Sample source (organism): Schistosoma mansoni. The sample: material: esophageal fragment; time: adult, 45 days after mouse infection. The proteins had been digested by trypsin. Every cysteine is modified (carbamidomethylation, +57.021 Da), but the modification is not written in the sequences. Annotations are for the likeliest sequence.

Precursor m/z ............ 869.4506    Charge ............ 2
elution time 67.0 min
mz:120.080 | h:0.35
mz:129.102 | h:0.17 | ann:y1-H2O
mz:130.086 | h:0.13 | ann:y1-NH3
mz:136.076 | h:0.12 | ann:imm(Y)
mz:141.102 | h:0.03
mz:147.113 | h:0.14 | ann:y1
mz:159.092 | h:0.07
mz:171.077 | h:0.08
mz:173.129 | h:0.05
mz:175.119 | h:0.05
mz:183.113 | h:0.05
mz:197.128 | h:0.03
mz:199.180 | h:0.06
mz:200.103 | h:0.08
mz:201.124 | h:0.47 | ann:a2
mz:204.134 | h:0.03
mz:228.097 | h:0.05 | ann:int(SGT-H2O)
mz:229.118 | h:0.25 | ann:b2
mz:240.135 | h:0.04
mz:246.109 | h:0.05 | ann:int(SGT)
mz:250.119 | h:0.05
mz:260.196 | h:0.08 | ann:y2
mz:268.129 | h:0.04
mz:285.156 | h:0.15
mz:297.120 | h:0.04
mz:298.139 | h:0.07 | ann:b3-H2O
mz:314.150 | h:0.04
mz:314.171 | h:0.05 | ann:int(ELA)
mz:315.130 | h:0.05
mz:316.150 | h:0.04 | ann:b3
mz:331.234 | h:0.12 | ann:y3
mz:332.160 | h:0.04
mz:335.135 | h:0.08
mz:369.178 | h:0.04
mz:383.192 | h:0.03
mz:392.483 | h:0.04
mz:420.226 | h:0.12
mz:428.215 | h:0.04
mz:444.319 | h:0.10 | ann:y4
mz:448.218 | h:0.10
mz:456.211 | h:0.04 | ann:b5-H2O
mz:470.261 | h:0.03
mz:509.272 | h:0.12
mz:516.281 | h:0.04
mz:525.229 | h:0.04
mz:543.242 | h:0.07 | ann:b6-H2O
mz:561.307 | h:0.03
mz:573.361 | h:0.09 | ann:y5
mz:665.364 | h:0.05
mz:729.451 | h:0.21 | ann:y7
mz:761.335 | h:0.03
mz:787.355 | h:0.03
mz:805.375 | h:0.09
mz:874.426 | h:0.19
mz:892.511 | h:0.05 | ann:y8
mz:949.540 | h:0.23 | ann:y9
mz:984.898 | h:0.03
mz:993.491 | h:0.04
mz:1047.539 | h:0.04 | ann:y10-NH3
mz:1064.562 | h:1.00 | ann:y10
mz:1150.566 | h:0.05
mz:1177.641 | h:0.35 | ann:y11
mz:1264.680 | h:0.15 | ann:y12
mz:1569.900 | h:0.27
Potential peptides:
  DLSGTSLN(+0.98)GYGVELALK: confident, 99%
Chemical formula: C76H124N18O28
Matched intensity: 59%
Bonds covered: 13 of 16
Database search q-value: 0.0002
Taxon: Schistosoma mansoni
Observed mass: 1736.887 Da